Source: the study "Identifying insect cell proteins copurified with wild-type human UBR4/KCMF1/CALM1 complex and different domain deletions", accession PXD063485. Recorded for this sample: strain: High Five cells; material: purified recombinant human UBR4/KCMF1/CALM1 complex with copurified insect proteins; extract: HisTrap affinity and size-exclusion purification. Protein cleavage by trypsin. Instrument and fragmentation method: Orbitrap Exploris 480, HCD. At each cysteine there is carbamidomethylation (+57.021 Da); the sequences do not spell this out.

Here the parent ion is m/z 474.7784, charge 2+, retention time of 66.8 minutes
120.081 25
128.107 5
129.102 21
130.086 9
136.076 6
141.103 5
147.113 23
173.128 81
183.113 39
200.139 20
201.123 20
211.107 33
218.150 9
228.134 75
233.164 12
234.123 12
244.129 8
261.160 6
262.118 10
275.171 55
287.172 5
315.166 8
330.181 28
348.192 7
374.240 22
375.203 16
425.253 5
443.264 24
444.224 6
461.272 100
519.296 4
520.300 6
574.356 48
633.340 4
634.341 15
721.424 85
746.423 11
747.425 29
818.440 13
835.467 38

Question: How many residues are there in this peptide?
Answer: Number of residues: 9.

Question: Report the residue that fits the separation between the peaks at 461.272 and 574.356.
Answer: Gap 113.084: leucine or isoleucine (L/I), residue mass 113.084.

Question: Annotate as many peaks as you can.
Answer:
ion	m/z
y5	461.272
y7	721.424
b2	228.134
y3	275.171
y6	574.356
y8	835.467
b2-NH3	211.107
internal FIS-H2O	330.181
imm F	120.081
y5-H2O	443.264
y1	147.113
y4	374.240
y1-H2O	129.102
a2	200.139
y2-NH3	201.123
b3	375.203
y8-NH3	818.440
internal FI-CO	233.164
internal NF-CO	234.123
internal NF	262.118
y2	218.150
y1-NH3	130.086
internal SVG	244.129
internal SVGA	315.166
internal FIS	348.192
internal FI	261.160

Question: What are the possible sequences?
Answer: LNFISVGAK, probability 99%